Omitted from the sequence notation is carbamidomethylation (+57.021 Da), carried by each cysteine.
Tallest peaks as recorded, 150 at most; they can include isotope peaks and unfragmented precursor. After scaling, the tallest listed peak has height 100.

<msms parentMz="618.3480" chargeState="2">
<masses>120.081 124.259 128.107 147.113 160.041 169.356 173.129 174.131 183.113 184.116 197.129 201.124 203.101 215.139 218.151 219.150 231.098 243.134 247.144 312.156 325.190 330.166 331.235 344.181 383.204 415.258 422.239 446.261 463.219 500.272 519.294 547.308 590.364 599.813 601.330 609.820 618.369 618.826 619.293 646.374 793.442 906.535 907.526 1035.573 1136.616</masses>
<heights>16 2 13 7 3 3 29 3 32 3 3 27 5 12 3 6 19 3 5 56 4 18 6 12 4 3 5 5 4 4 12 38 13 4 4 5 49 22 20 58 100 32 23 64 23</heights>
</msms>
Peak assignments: 147.113 y1, 218.151 y2, 331.235 y3, 446.261 y4, 547.308 y5, 646.374 y6, 793.442 y7, 906.535 y8, 1035.573 y9, 1136.616 y10, 201.124 b2, 330.166 b3, 183.113 b2-H2O, 312.156 b3-H2O, 173.129 a2, 203.101 TE-CO internal, 215.139 EL-CO internal, 219.150 FV-CO internal, 231.098 TE internal, 243.134 EL internal, 247.144 FV internal, 344.181 TEL internal, 463.219 FVTD internal, 120.081 imm. F, 174.131 a2 isotope, 184.116 b2-H2O isotope
Top candidate: VTELFVTDLAK (very strong)
Formula: C57H94N12O18 | Calculated monoisotopic mass: 1234.6809 Da | Mass error: +0.4 ppm | Share of listed intensity explained: 75% | Bonds covered: 10 of 10 | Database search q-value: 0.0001 | Observed mass: 1234.681 Da

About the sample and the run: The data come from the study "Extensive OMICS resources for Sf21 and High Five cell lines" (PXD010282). Species in the dataset: Spodoptera frugiperda and Trichoplusia ni. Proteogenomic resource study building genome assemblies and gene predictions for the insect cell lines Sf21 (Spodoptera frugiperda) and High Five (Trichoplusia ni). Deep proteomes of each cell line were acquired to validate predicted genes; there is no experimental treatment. Conditions of this sample: strain: High Five; material: cells; extract: tryptic peptides, high pH reversed-phase prefractionated; method: MaxQuant Andromeda peak list, HCD FTMS. Cleaved with trypsin. Multiply charged fragments may be listed at their singly charged m/z, since the data were charge-deconvoluted.